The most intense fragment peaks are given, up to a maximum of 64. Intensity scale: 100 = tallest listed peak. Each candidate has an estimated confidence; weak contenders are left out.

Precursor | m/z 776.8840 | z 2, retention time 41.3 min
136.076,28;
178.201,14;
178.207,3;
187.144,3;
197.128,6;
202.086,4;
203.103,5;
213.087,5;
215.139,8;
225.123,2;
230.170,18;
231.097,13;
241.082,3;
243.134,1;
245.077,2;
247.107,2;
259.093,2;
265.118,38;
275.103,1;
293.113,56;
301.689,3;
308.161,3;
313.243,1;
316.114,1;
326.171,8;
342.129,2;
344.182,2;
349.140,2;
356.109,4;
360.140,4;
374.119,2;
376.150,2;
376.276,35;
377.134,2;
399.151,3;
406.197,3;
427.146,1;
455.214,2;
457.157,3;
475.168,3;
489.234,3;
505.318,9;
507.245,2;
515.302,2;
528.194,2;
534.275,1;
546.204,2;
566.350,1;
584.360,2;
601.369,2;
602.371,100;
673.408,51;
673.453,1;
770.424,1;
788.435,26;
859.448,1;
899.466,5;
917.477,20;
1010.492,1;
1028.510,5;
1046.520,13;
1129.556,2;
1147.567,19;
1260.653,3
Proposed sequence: YEITEEDAPEK(tmt)
Assignment confidence: high, 99%
Calculated mass: 1551.7507 Da | Intensity explained: 90% | Backbone bonds with an ion: 9 of 10 | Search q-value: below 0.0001 | Observed mass: 1551.753 Da | Order not fixed by the main ion series: Y1-E2
Peak labels:
136.076	Y immonium
187.144	internal IT-CO
197.128	internal IT-H2O
203.103	internal TE-CO
213.087	internal TE-H2O
215.139	internal IT
225.123	internal EI-H2O
230.170	tag ion
231.097	internal TE
241.082	internal EE-H2O
243.134	internal EI
245.077	internal ED
259.093	internal EE
265.118	a2
275.103	b2-H2O
293.113	b2
316.114	internal EDA
326.171	internal EIT-H2O
342.129	internal TEE-H2O
344.182	internal EIT
356.109	internal EED-H2O
360.140	internal TEE
374.119	internal EED
376.276	y1
406.197	b3
475.168	internal TEED
489.234	b4-H2O
505.318	y2
507.245	b4
584.360	y3-H2O
602.371	y3
673.408	y4
770.424	y5-H2O
788.435	y5
899.466	y6-H2O
917.477	y6
1028.510	y7-H2O
1046.520	y7
1129.556	y8-H2O
1147.567	y8
1260.653	y9

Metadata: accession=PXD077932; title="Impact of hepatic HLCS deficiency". The sample comes from Mus musculus. Sample conditions: run type: fraction series; material: liver; genotype: Hlcs floxed; time: 24 h fasted; tmt mix: eGFP-injected control and iCre-injected Hlcs liver knockout; fraction: 21. Enzymatic digestion was performed using trypsin. Fragmentation was carried out by HCD, with Orbitrap Fusion Lumos as the instrument.